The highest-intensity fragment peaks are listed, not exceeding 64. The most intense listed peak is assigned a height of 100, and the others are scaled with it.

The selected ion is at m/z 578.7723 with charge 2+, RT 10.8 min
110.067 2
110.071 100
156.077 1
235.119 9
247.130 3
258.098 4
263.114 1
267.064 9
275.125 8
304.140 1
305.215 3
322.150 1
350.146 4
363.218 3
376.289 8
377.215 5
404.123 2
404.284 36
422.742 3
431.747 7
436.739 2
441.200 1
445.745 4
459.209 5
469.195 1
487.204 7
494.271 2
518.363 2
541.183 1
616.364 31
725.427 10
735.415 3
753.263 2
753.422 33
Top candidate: [TMTpro]-VPDHHPC[Trioxidation] (confidence 0.90)
PTMs: a TMTpro tag on the N-terminus and trioxidation on C7 | Precursor error: -0.3 ppm | Order not shown by the fragments: P2-D3
Marked peaks:
immonium H	110.071
b1+	404.284
b4+	753.422
b3+	616.364
a4+	725.427
internal HP	235.119
y2+	267.064
a1+	376.289
internal HH	275.125
internal PDHH	487.204
b4++	377.215
b5++	445.745
internal PDH	350.146
internal HH-CO	247.130
whole tag	305.215
b4-H2O+	735.415
b5-H2O++	436.739
y3+	404.123
b6++	494.271
y6+	753.263
y4+	541.183

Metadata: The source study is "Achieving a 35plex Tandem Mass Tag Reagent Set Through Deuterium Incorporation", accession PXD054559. Sample origin: Homo sapiens. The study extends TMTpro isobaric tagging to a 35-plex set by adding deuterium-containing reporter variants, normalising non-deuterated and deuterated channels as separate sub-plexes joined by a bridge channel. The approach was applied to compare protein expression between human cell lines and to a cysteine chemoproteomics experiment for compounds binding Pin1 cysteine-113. The protein sample was treated with trypsin for digestion. The data were collected using HCD fragmentation.